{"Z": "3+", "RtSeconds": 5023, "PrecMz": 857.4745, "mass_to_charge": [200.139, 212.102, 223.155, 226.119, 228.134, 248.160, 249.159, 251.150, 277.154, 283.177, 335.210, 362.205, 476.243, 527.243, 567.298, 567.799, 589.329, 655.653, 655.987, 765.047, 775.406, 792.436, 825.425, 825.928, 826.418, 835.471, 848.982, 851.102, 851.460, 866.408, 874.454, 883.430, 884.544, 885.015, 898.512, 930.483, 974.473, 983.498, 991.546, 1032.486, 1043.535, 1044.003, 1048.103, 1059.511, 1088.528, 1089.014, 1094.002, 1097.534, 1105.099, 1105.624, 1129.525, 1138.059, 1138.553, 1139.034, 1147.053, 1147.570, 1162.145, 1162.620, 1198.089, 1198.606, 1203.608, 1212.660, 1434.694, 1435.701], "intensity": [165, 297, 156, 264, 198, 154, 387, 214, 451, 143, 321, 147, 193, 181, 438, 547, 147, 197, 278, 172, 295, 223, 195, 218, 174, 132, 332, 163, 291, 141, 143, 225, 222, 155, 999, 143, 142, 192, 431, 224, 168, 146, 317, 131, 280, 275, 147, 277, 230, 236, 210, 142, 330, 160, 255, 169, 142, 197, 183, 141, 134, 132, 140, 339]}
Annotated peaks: y2 +TK = 248.160, y3 +N = 362.205, y4 +N = 476.243, y5 +L = 589.329, y6 +W = 775.406, b14 2+ = 792.436, b15 2+ +L = 848.982, b16 2+ +V = 898.512, b17 2+ +W = 991.546, b18 2+ +L = 1048.103, b19 2+ +N = 1105.099, b20 2+ +N = 1162.145, b21 2+ +T = 1212.660, precursor-H2O 3+ = 851.460
Potential peptides: {"RGLLSRYNPEGLLNLVWLNNTK": 0.90}
Precursor error: -4.4 ppm
Intensity explained: 27%
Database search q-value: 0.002
Protein: Isoform 2 of Uncharacterized protein KIAA1958 homolog (Q8C4P0-2)
Neutral mass: 2569.402 Da

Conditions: Origin (species): Mus musculus. The sample: strain: NRAS-mutated mouse melanoma cells; material: cultured melanoma cells; medium: HAM F-12 with 10% fetal bovine serum; extract: anti-ARAF immunoprecipitation, on-bead tryptic digest. Digestion enzyme: trypsin. Spectra from Q Exactive HF-X, fragmentation method HCD.